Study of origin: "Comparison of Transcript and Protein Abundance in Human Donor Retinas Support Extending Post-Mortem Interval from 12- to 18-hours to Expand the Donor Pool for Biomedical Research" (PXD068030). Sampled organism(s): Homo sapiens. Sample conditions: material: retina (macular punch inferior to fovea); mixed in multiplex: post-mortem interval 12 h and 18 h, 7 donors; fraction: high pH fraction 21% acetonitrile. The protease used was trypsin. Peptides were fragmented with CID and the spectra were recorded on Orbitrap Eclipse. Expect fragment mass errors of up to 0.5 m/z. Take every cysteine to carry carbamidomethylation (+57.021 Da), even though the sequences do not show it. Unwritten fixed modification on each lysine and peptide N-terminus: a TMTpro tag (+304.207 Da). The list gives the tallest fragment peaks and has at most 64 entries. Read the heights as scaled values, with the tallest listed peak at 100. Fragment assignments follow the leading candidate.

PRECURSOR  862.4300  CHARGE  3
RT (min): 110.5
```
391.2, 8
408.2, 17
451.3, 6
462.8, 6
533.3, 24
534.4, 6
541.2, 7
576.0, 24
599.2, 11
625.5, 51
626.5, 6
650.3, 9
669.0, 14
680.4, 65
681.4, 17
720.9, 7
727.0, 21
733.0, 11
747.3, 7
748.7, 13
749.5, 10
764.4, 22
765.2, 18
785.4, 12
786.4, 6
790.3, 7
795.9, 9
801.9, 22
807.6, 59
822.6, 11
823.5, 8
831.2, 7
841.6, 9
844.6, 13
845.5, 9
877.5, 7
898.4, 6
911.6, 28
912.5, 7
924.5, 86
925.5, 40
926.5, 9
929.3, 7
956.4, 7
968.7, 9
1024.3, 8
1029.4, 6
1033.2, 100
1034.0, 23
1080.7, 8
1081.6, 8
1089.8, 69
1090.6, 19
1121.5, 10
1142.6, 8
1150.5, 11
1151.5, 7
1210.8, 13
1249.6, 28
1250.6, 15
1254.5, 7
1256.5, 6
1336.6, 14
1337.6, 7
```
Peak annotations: [(391.2, "y3-NH3"), (408.2, "y3"), (462.8, "b5^2+"), (533.3, "b2"), (534.4, "b2 13C"), (576.0, "b7^2+"), (625.5, "b8^2+ or y10^2+"), (650.3, "y5"), (669.0, "b9^2+"), (680.4, "b3"), (681.4, "b3 13C"), (733.0, "b10^2+"), (747.3, "y6-NH3"), (764.4, "y6"), (877.5, "y7"), (911.6, "b13^2+"), (924.5, "b5"), (925.5, "b5 13C"), (968.7, "b14^2+"), (1033.2, "b15^2+"), (1080.7, "b16-H2O^2+"), (1089.8, "b16^2+"), (1121.5, "y9"), (1150.5, "b7"), (1151.5, "b7 13C"), (1210.8, "b18^2+"), (1249.6, "y10 or b8"), (1336.6, "y11"), (1337.6, "y11 13C")]
Best candidate: EVFPFPEVSQDELNEINQF (high)
Modified residues: only the fixed ones | Error: +0.9 ppm | Bonds covered: 13 of 18 | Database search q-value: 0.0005 | Observed mass: 2584.268 Da | Cleavage: one end was not made by the enzyme | Order taken from the database: E1-V2, P4-F5, P6-E7, D11-E12, N17-Q18